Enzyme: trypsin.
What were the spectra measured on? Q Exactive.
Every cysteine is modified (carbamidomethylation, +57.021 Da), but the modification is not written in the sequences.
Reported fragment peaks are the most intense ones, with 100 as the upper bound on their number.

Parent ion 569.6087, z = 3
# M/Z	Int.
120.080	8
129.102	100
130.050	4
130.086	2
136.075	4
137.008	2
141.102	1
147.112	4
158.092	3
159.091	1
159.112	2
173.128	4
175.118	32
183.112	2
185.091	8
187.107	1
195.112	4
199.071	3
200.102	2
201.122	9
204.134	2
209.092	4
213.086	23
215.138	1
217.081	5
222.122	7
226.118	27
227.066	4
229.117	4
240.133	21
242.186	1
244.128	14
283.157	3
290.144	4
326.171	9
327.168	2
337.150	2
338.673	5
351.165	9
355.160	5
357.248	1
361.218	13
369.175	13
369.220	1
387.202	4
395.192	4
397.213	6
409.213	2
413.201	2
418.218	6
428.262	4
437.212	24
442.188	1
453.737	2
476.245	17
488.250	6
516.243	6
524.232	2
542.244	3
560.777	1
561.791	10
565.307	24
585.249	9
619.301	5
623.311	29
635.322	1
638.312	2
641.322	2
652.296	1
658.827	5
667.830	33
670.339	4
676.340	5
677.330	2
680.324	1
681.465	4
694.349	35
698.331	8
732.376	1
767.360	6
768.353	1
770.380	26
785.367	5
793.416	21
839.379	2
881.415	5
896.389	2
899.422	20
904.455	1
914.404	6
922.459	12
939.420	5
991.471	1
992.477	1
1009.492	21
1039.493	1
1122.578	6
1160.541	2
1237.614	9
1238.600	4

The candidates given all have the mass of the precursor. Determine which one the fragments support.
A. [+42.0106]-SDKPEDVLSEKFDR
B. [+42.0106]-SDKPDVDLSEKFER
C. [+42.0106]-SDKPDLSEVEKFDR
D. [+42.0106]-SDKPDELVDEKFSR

The answer is C. Matching b and y ions: 10 for A, 9 for B, 19 for C and 9 for D.

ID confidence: fairly confident
Explained peaks: 120.080 = imm(F); 130.050 = b1; 158.092 = y1-17; 173.128 = int(LS-28); 175.118 = y1; 183.112 = int(LS-18); 185.091 = int(PD-28); 201.122 = int(LS); 213.086 = int(PD); 217.081 = a2; 227.066 = b2-18; 229.117 = int(DL); 244.128 = int(DK); 283.157 = y4^2; 290.144 = y2; 326.171 = int(PDL); 338.673 = y5-18^2; 355.160 = b3-18; 397.213 = y6^2; 413.201 = int(PDLS); 437.212 = y3; 542.244 = int(PDLSE); 561.791 = y9^2; 565.307 = y4; 585.249 = b5; 619.301 = y10^2; 658.827 = y11-18^2; 667.830 = y11^2; 670.339 = a6; 676.340 = y5-18; 677.330 = y5-17; 680.324 = b6-18; 694.349 = y5; 698.331 = b6; 767.360 = b7-18; 785.367 = b7; 793.416 = y6; 896.389 = b8-18; 904.455 = y7-18; 914.404 = b8; 922.459 = y7; 991.471 = y8-18; 992.477 = y8-18 13C; 1009.492 = y8; 1122.578 = y9